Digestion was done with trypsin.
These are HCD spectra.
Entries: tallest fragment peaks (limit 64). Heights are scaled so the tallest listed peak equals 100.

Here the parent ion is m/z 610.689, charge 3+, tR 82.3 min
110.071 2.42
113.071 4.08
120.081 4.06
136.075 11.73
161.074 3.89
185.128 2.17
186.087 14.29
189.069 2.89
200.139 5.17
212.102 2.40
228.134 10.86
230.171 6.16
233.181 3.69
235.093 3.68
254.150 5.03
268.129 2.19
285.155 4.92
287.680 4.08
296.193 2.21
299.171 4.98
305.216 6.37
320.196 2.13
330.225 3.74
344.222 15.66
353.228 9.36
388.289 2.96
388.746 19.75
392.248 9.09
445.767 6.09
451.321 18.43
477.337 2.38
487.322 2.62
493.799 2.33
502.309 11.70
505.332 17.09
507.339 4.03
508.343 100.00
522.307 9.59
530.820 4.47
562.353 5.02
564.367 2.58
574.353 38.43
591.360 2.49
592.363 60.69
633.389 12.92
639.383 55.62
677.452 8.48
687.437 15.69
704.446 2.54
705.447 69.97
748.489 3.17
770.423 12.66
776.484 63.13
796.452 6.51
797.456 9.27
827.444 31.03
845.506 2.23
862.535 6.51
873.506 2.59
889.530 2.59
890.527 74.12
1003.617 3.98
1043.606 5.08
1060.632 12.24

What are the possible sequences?
(tmtpro)-SLSLANLGMMGK(tmtpro) (confident)

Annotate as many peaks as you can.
[(451.321, "y1"), (508.343, "y2"), (639.383, "y3"), (320.196, "y3^2"), (770.423, "y4"), (827.444, "y5"), (392.248, "b1"), (505.332, "b2"), (592.363, "b3"), (705.447, "b4"), (776.484, "b5"), (890.527, "b6"), (1003.617, "b7"), (1060.632, "b8"), (487.322, "b2-18"), (574.353, "b3-18"), (687.437, "b4-18"), (873.506, "b6-17"), (1043.606, "b8-17"), (477.337, "a2"), (564.367, "a3"), (677.452, "a4"), (748.489, "a5"), (862.535, "a6"), (161.074, "int(GM-28)"), (185.128, "int(LA)"), (186.087, "int(AN)"), (189.069, "int(GM)"), (200.139, "int(NL-28)"), (228.134, "int(NL)"), (285.155, "int(NLG)"), (299.171, "int(LAN)"), (305.216, "cleaved tag")]

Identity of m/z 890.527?
It is b6 at m/z 890.527: the first 6 residues (SLSLAN), charge 1+.